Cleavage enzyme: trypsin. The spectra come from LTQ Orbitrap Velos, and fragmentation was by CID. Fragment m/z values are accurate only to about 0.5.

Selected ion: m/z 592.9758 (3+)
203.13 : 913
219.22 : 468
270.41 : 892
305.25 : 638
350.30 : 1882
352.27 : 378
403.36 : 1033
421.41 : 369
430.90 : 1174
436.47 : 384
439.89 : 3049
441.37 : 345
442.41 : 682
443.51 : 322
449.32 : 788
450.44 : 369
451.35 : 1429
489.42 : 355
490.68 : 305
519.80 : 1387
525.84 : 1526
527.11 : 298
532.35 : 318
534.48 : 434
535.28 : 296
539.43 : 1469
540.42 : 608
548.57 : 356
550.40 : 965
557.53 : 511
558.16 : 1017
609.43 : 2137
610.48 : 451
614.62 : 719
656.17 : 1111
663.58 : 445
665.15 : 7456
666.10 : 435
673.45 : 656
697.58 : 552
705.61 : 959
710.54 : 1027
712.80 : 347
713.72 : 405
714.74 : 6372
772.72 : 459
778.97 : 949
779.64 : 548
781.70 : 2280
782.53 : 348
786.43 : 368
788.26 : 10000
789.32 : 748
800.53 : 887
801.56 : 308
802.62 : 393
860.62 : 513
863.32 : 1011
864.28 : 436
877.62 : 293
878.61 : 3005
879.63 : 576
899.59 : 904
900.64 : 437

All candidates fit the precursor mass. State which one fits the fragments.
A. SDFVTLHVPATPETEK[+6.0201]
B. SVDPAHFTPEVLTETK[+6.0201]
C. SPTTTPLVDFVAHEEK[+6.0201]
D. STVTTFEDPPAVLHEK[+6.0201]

A fits best. Tally of matched b and y ions: 22 for A, 1 for B, 3 for C and 2 for D.

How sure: 0.99
Interpreted peaks:
y5: 609.43
y6: 710.54
y8: 878.61
y8++: 439.89
y9++: 489.42
y10++: 558.16
y11++: 614.62
y12++: 665.15
y13++: 714.74
y14++: 788.26
b2: 203.13
b3: 350.30
b4: 449.32
b5: 550.40
b6: 663.58
b7: 800.53
b8: 899.59
b10++: 534.48
y8-H2O: 860.62
y8-H2O++: 430.90
y12-H2O++: 656.17
y13-H2O++: 705.61
b5-H2O: 532.35
y5 M+1: 610.48
b7 M+1: 801.56
y8 M+1: 879.63
b8 M+1: 900.64